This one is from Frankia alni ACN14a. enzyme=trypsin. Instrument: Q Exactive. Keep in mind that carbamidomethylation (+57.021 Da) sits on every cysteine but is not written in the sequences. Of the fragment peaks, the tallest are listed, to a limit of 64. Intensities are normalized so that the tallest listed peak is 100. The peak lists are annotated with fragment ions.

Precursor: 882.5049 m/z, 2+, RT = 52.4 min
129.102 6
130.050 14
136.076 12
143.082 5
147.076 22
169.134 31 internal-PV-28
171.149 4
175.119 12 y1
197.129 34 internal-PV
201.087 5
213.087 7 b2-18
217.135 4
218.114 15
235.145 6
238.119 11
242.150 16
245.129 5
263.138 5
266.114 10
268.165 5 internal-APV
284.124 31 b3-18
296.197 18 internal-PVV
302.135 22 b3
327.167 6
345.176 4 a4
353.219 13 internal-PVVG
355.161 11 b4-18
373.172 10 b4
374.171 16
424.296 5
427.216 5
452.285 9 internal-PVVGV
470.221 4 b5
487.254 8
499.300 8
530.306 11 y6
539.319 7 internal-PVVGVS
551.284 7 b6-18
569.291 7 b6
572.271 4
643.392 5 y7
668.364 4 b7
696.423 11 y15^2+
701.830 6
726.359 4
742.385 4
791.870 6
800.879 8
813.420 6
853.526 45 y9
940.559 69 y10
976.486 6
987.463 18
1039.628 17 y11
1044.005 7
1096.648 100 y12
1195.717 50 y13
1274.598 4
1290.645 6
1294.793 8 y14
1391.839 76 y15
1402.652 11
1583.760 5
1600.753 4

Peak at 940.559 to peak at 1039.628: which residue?
The match is valine (V): gap 99.069, residue mass 99.068.

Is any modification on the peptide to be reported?
None.

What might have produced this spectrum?
ETAAPVVGVSPIIGGAAVR
Certainty: 99%
Likely interfering peptide: AAVVDQFDTLGHVSNLYANEPQVR (3+, m/z 881.78): b2 (143.082); b3 (242.150); y4 (499.300); y6 (742.385); y7 (813.420); y8 (976.486); y11 (1290.645)